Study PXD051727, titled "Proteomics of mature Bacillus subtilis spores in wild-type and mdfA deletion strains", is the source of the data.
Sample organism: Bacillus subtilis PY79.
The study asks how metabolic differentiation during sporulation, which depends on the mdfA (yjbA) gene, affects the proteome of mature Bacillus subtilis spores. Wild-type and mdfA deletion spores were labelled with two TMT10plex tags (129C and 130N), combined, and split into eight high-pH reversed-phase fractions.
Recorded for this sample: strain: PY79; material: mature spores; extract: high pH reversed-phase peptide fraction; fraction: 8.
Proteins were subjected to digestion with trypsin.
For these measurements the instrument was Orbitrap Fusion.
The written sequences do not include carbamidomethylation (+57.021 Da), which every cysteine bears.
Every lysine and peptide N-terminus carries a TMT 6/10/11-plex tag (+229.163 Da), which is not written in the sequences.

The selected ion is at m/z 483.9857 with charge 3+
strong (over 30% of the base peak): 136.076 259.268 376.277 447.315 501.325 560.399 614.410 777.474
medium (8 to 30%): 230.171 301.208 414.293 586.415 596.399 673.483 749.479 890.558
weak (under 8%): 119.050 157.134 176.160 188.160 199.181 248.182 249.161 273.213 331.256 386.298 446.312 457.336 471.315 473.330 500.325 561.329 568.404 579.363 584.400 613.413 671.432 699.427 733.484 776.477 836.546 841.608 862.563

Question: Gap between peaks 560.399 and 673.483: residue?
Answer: gap=113.084; residue=leucine or isoleucine (L/I); residue mass=113.084

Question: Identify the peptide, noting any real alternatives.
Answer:
* AISLYLIAK (confidence 99%)

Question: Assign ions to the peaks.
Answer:
136.076 Imm-Y
230.171 whole tag
273.213 a1
301.208 b1
376.277 y1
386.298 a2
414.293 b2
447.315 y2
473.330 a3
501.325 b3
560.399 y3
586.415 a4
596.399 b4-H2O
614.410 b4
673.483 y4
749.479 a5
777.474 b5
836.546 y5
862.563 a6
890.558 b6

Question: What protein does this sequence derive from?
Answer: Uncharacterized protein YjdH (yjdH, O31649), residues 122 to 130.

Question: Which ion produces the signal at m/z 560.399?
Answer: That's y3 at m/z 560.399, in other words the last 3 residues (IAK), charge 1+.

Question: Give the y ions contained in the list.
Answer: y1, y2, y3, y4 and y5.